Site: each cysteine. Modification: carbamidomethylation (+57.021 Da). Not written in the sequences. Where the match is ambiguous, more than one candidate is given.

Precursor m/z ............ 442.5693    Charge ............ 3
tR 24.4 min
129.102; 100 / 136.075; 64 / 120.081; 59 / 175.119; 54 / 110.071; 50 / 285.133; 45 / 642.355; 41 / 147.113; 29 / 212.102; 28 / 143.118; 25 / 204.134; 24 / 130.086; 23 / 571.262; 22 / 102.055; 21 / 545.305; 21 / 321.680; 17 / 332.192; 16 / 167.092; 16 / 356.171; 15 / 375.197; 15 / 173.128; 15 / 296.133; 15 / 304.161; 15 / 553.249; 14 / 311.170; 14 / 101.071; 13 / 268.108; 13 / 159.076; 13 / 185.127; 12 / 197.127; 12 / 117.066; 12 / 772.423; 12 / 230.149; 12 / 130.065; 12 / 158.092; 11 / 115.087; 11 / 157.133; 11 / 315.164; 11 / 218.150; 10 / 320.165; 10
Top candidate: FHATNLPNVNAK
ID confidence: 99%
Alternatives: none
Elemental formula: C59H92N18O17
Precursor error: -2.0 ppm
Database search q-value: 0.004
From protein: Agmatinase (PHATRDRAFT_40880, B7GCN5)
Protein positions: 254-265
Specificity: one end was not made by the enzyme
Residues whose order the peaks leave open: F1-H2, T4-N5, N8-V9
Annotation:
129.102; 100 (y1-H2O) / 136.075; 64 (n/a) / 120.081; 59 (immonium F) / 175.119; 54 (n/a) / 110.071; 50 (immonium H) / 285.133; 45 (b2) / 642.355; 41 (y6) / 147.113; 29 (y1) / 212.102; 28 (internal PN) / 143.118; 25 (n/a) / 204.134; 24 (n/a) / 130.086; 23 (y1-NH3) / 571.262; 22 (b5) / 102.055; 21 (n/a) / 545.305; 21 (y5) / 321.680; 17 (y6++) / 332.192; 16 (y3) / 167.092; 16 (n/a) / 356.171; 15 (b3) / 375.197; 15 (n/a) / 173.128; 15 (n/a) / 296.133; 15 (n/a) / 304.161; 15 (n/a) / 553.249; 14 (b5-H2O) / 311.170; 14 (internal PNV) / 101.071; 13 (n/a) / 268.108; 13 (n/a) / 159.076; 13 (n/a) / 185.127; 12 (n/a) / 197.127; 12 (n/a) / 117.066; 12 (n/a) / 772.423; 12 (n/a) / 230.149; 12 (n/a) / 130.065; 12 (n/a) / 158.092; 11 (n/a) / 115.087; 11 (n/a) / 157.133; 11 (n/a) / 315.164; 11 (y3-NH3) / 218.150; 10 (y2) / 320.165; 10 (n/a)

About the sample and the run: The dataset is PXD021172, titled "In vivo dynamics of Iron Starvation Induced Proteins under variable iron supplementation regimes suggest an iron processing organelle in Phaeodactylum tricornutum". The sample originates from Phaeodactylum tricornutum. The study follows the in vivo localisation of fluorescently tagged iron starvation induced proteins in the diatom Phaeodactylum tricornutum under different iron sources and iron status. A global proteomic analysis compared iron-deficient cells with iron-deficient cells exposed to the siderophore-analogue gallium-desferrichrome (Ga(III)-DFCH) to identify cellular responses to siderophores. Conditions of this sample: material: cells. The peptides result from digestion with trypsin. Run on Q Exactive Plus.